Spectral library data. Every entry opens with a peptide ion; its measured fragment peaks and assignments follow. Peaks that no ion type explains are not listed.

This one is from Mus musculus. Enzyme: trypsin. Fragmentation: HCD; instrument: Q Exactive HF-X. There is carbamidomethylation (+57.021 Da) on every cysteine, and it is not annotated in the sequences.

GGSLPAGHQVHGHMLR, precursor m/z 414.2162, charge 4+
* add_peak(110.072, 16) "Imm-H"
* add_peak(115.051, 10) "b2"
* add_peak(141.102, 15) "int(PA-CO)"
* add_peak(167.093, 3) "int(GH-CO)"
* add_peak(169.098, 10) "int(PA)"
* add_peak(173.129, 24) "int(SL-CO)"
* add_peak(174.087, 3) "a3"
* add_peak(175.119, 10) "y1"
* add_peak(184.072, 6) "b3-H2O"
* add_peak(195.089, 6) "int(GH)"
* add_peak(201.123, 4) "int(SL)"
* add_peak(202.083, 11) "b3"
* add_peak(266.125, 4) "int(HQ)"
* add_peak(278.655, 3) "y4^2+"
* add_peak(288.203, 3) "y2"
* add_peak(297.156, 5) "b4-H2O"
* add_peak(307.167, 6) "y5^2+"
* add_peak(323.147, 3) "int(GHQ)"
* add_peak(363.179, 3) "int(PAGH)"
* add_peak(372.198, 4) "y9^3+"
* add_peak(375.695, 9) "y6^2+"
* add_peak(391.200, 5) "y10^3+"
* add_peak(394.186, 3) "int(AGHQ)"
* add_peak(419.245, 6) "y3"
* add_peak(425.227, 3) "y7^2+"
* add_peak(447.232, 100) "y12^3+"
* add_peak(480.749, 5) "y8-NH3^2+"
* add_peak(489.258, 4) "y8^2+"
* add_peak(491.237, 5) "int(PAGHQ)"
* add_peak(556.303, 6) "y4"
* add_peak(557.788, 9) "y9^2+"
* add_peak(586.299, 28) "y10^2+"
* add_peak(590.303, 5) "int(PAGHQV)"
* add_peak(613.322, 17) "y5"
* add_peak(621.818, 37) "y11^2+"
* add_peak(670.343, 16) "y12^2+"
* add_peak(750.383, 14) "y6"
* add_peak(849.452, 8) "y7"
* add_peak(977.508, 5) "y8"
Estimated confidence: secure